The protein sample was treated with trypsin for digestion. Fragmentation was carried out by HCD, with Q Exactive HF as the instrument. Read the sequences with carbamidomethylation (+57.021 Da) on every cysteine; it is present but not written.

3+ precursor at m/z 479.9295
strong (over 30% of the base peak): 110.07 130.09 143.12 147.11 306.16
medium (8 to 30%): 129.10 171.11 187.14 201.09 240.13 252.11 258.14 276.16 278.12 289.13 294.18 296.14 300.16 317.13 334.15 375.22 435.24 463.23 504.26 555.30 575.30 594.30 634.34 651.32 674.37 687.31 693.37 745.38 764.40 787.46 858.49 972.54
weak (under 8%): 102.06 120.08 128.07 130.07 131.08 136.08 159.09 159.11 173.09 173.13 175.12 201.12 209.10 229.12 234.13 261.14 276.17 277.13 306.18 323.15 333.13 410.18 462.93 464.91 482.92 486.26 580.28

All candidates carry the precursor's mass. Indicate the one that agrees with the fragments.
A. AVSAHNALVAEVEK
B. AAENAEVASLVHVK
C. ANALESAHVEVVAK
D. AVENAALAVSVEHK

(A)
The b and y ions that match come to 16 for A, 1 for B, 2 for C and 4 for D.

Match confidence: high, 99%
Peak assignments: 143.12 = a2, 147.11 = y1, 110.07 = imm(H), 130.09 = y1-NH3, 129.10 = y1-H2O, 575.30 = y5, 674.37 = y6, 972.54 = y9, 296.14 = SAH internal, 258.14 = b3, 171.11 = b2, 276.16 = y2, 555.30 = y10²⁺, 375.22 = y3, 634.34 = y12²⁺, 252.11 = HN internal, 764.40 = b8, 651.32 = b7, 858.49 = y8, 278.12 = SAH-H2O internal, 300.16 = VAE internal, 787.46 = y7, 201.09 = AE internal, 240.13 = b3-H2O, 504.26 = y4, 410.18 = SAHN internal, 201.12 = EV-CO internal, 323.15 = AHN internal, 486.26 = y4-H2O, 173.09 = AE-CO internal, 209.10 = AH internal, 102.06 = imm(E), 580.28 = b6, 229.12 = EV internal